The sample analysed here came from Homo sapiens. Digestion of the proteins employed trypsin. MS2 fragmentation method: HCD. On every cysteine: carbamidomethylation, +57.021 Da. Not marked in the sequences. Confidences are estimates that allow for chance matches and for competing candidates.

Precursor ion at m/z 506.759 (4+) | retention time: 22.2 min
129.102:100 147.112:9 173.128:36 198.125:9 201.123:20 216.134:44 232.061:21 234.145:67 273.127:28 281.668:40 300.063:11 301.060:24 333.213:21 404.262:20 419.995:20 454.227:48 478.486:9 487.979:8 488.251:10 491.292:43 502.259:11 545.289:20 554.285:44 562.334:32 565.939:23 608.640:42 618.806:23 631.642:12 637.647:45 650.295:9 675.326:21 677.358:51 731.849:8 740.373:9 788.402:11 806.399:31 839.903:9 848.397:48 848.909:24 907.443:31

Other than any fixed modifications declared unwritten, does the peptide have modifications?
No modification to report.

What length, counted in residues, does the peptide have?
The peptide has 18 residues.

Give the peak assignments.
404.262: y3
491.292: y4
562.334: y5
281.668: y5(2+)
677.358: y6
806.399: y7
907.443: y8
454.227: y8(2+)
554.285: y10(2+)
618.806: y11(2+)
740.373: y13(2+)
848.397: y15(2+)
565.939: y15(3+)
608.640: y16(3+)
637.647: y17(3+)
478.486: y17(4+)
201.123: b2
545.289: b5
731.849: b13(2+)
173.128: a2
502.259: parent-H2O(4+)
198.125: int. SK-H2O
216.134: int. SK

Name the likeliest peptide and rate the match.
  LSKSEDKESLTEDASKTR (prob. 99%)